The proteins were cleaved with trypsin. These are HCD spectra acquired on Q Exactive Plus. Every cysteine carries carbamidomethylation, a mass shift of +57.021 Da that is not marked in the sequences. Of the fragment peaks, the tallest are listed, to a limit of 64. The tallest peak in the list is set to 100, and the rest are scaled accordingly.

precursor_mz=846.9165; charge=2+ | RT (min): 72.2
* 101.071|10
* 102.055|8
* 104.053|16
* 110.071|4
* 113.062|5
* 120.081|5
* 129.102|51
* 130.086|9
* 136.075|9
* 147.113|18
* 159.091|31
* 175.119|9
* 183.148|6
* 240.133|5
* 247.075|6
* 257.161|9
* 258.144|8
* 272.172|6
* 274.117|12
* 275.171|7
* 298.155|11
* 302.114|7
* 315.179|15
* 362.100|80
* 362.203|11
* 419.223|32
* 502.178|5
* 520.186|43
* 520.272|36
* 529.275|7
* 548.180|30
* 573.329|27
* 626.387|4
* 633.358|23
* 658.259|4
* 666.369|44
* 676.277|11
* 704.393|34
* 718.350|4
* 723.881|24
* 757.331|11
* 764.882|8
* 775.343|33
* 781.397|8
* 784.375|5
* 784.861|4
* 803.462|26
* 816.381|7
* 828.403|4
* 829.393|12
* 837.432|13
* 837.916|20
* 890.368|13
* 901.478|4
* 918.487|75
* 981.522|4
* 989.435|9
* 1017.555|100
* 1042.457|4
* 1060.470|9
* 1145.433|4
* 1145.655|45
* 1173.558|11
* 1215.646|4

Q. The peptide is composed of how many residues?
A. The peptide is 15 residues long.

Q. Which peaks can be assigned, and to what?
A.
147.113 y1
275.171 y2
362.203 y3
419.223 y4
520.272 y5
633.358 y6
704.393 y7
803.462 y8
918.487 y9
1017.555 y10
1145.655 y11
573.329 y11^2+
666.369 y12^2+
723.881 y13^2+
781.397 y14^2+
247.075 b2
362.100 b3
548.180 b4
676.277 b5
775.343 b6
890.368 b7
989.435 b8
1060.470 b9
1173.558 b10
129.102 y1-H2O
130.086 y1-NH3
257.161 y2-H2O
258.144 y2-NH3
658.259 b5-H2O
757.331 b6-H2O
1042.457 b9-H2O
520.186 a4
837.916 p-H2O^2+
274.117 internal-DW-CO
302.114 internal-DW
315.179 internal-WK
529.275 internal-DWKV
101.071 immonium Q
104.053 immonium M
159.091 immonium W

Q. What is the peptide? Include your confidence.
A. MDDWKVDVALTGSQK (99%)

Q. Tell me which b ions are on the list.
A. b2, b3, b4, b5, b6, b7, b8, b9 and b10.

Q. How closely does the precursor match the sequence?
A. The deviation from the calculated m/z of 846.9167 is -0.3 ppm.

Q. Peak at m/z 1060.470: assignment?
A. m/z 1060.470 is assigned as b9, that is, the first 9 residues (MDDWKVDVA), charge 1+.